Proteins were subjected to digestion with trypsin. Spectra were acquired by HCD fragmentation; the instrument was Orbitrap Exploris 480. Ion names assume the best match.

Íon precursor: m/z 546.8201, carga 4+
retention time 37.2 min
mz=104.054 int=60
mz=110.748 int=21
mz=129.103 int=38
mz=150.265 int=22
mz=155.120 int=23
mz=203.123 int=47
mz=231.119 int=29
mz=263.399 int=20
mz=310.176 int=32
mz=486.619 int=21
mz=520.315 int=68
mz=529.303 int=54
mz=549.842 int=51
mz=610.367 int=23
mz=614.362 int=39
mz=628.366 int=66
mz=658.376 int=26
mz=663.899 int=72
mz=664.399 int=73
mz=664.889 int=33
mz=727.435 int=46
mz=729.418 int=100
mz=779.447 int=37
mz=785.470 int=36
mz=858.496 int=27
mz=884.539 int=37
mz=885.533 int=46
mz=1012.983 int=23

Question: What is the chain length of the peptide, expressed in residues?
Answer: 19 residues long.

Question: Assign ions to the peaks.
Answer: y2 +YK 310.176, y4 +PL 520.315, y6 +KH 785.470, y7 +V 884.539, y9++ +TL 549.842, y10++ +E 614.362, y11++ +V 663.899, y12++ +M 729.418, y12+++ 486.619, b5 529.303, b6 +V 628.366, b7 +V 727.435, y1-H2O 129.103, b6-H2O 610.367, internal VM-CO 203.123, internal VM 231.119, immonium M 104.054, y11++ isotope 664.399

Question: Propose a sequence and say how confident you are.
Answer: ADKTIVVMVETLVKHPLYK (confidence 0.99)